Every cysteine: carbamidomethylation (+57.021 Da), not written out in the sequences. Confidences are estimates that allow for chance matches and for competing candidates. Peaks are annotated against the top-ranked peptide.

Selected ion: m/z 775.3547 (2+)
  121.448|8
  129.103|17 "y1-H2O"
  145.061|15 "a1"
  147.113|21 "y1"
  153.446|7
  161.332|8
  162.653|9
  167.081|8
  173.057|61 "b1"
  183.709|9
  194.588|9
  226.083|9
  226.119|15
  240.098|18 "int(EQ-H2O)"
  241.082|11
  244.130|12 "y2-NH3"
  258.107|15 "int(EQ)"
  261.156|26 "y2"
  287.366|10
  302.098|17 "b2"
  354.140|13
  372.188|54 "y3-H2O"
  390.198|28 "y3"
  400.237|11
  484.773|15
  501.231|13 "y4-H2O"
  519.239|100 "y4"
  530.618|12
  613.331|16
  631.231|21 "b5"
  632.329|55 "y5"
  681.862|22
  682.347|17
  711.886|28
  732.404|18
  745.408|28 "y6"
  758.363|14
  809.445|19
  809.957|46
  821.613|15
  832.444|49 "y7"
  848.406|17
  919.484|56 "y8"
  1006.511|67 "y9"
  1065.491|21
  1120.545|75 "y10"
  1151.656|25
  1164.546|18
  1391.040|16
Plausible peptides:
1. [Carbamyl]-EEQNSSSLLEENK: near certain
Modifications: carbamylation on the N-terminus | Molecular formula: C61H100N18O29 | Calculated monoisotopic mass: 1548.6904 Da | Precursor error: +2.9 ppm | Intensity explained: 62% | From protein: AT-rich interactive domain-containing protein 4B (ARID4B, Q4LE39) | Protein positions: 752-764 | Organism: Homo sapiens | Measured neutral mass: 1548.695 Da

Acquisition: Species of origin: Homo sapiens. The sample: strain: U2OS; treatment: hydroxyurea; time: 2 h; extract: His10-SUMO-2 conjugate purification (denaturing). The digesting enzyme was trypsin. Fragmentation technique: HCD.